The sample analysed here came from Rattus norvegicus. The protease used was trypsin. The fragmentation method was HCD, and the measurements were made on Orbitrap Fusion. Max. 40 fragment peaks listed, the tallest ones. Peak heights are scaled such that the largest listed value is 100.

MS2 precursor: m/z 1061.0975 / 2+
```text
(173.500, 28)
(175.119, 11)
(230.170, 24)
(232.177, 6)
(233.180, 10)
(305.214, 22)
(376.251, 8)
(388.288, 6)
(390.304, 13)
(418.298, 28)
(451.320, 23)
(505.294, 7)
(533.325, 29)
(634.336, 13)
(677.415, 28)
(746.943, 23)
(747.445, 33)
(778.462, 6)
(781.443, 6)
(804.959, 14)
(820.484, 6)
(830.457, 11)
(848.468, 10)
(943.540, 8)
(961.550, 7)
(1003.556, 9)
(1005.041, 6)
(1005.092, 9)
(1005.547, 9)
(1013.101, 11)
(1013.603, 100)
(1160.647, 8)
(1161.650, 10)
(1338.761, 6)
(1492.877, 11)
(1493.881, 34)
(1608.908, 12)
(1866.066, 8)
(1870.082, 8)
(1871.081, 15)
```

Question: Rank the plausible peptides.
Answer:
1. (tmtpro)-AEEITIPADVTPEK(tmtpro) 99%

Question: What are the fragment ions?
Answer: {"intact tag": 305.214, "b1": 376.251, "y1": 451.320, "b2": 505.294, "b3": 634.336, "y3": 677.415, "y4": 778.462, "b5-H2O": 830.457, "b5": 848.468, "b6-H2O": 943.540, "b6": 961.550, "y8": 1160.647, "y8+i": 1161.650}